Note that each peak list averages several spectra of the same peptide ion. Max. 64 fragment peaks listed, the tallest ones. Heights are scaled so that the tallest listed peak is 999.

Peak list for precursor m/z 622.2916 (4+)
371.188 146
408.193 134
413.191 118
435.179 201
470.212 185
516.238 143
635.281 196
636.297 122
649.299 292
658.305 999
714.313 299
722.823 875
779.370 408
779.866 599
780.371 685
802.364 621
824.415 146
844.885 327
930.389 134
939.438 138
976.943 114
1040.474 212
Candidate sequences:
1. GFETVTYMLEGAFTHQDFAGHK (probable)
PTMs: none
Monoisotopic mass: 2485.1372 Da
Residues whose order the peaks leave open: G1-T4, G11-F13, Q16-K22
Assigned peaks: 658.305 = y12++ | 722.823 = y13++ | 780.371 = b7-H2O+ | 802.364 = y7+ | 779.866 = y14++ M+1 | 779.370 = y14++ | 844.885 = y15++ | 714.313 = y13-NH3++ | 649.299 = y12-H2O++ | 1040.474 = y9+ | 435.179 = b4+ | 635.281 = b6+ | 470.212 = y8++ | 371.188 = internal LEGA | 516.238 = b5-H2O+ | 939.438 = y8+ | 408.193 = internal YML | 413.191 = internal FAGH | 976.943 = y17++

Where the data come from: The sample under study is from Zea mays. The peptide ions were fragmented by CID.